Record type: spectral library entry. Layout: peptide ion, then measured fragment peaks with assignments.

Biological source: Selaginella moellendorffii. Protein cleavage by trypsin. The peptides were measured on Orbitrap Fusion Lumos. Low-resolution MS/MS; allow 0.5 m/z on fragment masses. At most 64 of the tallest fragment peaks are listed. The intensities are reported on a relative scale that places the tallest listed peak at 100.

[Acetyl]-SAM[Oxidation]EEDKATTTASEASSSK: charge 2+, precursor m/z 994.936
479.28, 4.1 "y5+"
634.98, 7.9 "y13++"
695.56, 4.7 "y7+"
714.66, 8.4
715.52, 5.0
766.71, 5.1 "y8+"
832.14, 4.4
857.72, 4.7
867.75, 4.8 "y9+"
873.09, 4.1
896.75, 5.1
899.45, 5.7
903.84, 4.3
916.13, 5.6
920.57, 4.1 "b8+"
921.44, 6.9
923.64, 4.6
930.22, 7.7
931.92, 8.3
936.64, 4.4
939.69, 5.1
942.10, 6.6
950.75, 21.8 "y10-H2O+"
954.25, 13.5
955.14, 20.1
957.13, 13.9
958.29, 8.6
960.31, 9.6
961.61, 9.3
962.38, 6.0
963.30, 100.0
964.07, 30.1
965.94, 4.5
967.59, 11.0
968.56, 14.9 "y10+"
969.46, 7.8 "y10+ M+1"
970.38, 8.1
973.75, 6.8
974.72, 7.6
976.79, 18.8
977.71, 29.3
978.71, 10.4
980.77, 5.9
983.47, 4.6
986.71, 5.7
1009.26, 4.6
1016.63, 6.4
1031.98, 9.1
1044.37, 4.5
1069.77, 9.6 "y11+"
1070.76, 5.0 "y11+ M+1"
1084.14, 4.8
1091.92, 5.8
1127.44, 4.3
1140.76, 20.1 "y12+"
1141.54, 9.6
1206.79, 5.0 "b11-NH3+"
1216.26, 4.5
1268.95, 14.1 "y13+"
1269.97, 5.8 "y13+ M+1"
1271.19, 4.0
1305.47, 4.5
1362.99, 5.1
1514.03, 4.0
How sure: confident